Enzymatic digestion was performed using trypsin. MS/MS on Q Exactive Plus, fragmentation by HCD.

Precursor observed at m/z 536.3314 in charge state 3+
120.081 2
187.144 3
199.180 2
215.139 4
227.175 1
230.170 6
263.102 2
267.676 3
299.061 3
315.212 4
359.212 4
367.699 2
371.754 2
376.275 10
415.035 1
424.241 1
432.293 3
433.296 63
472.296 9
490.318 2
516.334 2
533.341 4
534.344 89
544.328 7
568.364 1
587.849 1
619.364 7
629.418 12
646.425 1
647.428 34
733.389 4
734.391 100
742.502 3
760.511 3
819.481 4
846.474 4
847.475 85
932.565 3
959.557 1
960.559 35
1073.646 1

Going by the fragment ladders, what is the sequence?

The precursor ion at m/z 536.3314 carries charge 3+, so its neutral mass is 1605.972 Da.

The y-ion series, read from the C-terminus, with a start of 19.018 (water plus a proton):
y1 376.275: +357.257 = K(+229.16)
y2 433.296: +57.021 = G
y3 534.344: +101.048 = T
y4 647.428: +113.084 = L/I
y5 760.511: +113.083 = L/I
Step from the last y ion to MH+: 846.47 = an unread stretch

The b series is read from the N-terminus and starts from a proton (1.007):
b1 359.212: +358.205 = E with the terminal +229.16
b2 472.296: +113.084 = L/I
b3 619.364: +147.068 = F
b4 734.391: +115.027 = D
b5 847.475: +113.084 = L/I
b6 960.559: +113.084 = L/I
b7 1073.646: +113.087 = L/I
From the last b ion to the whole peptide (MH+, less water): 515.32 = an unread stretch

Calculated mass 1605.975 Da; matched peptide [+229.1629]-ELFDLLLTGK[+229.1629]. Caveat: nothing in these steps tells L from I.

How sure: confident, 99%
Peak annotations: 120.081 imm(F); 187.144 internal-LT-CO; 199.180 internal-LL-CO; 215.139 internal-LT; 227.175 internal-LL; 230.170 tag ion; 263.102 internal-FD; 267.676 y3^2; 315.212 y4-H2O^2; 359.212 b1; 371.754 y5-H2O^2; 376.275 y1; 433.296 y2; 472.296 b2; 516.334 y3-H2O; 534.344 y3; 619.364 b3; 629.418 y4-H2O; 647.428 y4; 734.391 b4; 742.502 y5-H2O; 760.511 y5; 819.481 a5; 847.475 b5; 932.565 a6; 960.559 b6; 1073.646 b7